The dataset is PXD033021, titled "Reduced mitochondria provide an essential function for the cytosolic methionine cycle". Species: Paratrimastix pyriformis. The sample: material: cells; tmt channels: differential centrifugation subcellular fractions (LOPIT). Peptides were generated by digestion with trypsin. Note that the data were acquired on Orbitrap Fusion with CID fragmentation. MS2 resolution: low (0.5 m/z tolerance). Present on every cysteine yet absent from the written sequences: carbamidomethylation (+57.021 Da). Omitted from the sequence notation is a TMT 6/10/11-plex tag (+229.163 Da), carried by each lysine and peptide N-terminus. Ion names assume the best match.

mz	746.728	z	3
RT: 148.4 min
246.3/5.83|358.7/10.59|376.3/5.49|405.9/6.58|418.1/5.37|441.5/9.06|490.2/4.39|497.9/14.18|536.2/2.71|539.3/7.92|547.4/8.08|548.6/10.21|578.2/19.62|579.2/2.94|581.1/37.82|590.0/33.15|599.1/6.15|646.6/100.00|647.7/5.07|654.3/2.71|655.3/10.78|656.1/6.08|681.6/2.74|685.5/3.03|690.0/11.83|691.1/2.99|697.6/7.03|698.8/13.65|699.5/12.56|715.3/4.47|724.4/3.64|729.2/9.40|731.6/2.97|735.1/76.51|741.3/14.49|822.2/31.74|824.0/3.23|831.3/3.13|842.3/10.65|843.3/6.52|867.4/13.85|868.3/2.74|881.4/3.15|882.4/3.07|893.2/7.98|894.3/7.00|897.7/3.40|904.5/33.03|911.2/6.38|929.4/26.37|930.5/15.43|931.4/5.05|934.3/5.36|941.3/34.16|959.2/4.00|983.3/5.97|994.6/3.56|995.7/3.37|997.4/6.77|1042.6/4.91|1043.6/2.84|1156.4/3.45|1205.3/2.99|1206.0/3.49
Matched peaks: 246.3 y2, 418.1 y4, 578.2 y5, 741.3 y6, 842.3 y7, 929.4 y8, 1042.6 y9, 697.6 b4, 881.4 b6, 441.5 b6++, 994.6 b7, 497.9 b7++, 599.1 b9++, 655.3 b10++, 698.8 b11++, 590.0 b9-H2O++, 646.6 b10-H2O++, 690.0 b11-H2O++, 822.2 b13-H2O++, 579.2 y5 M+1, 843.3 y7 M+1, 930.5 y8 M+1, 1043.6 y9 M+1
Top hit: EPLQLAITTLSTYCGDAR (0.90)
Elemental formula: C94[13C]4H161N24[15N]O32S
Share of listed intensity explained: 48%
Bond coverage: 10 of 17
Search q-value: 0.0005
Source protein: 40S ribosomal protein S23 (PAPYR_5331, A0ABQ8UK59)
Position in protein: 333-350
Taxon: Paratrimastix pyriformis
Neutral mass: 2237.162 Da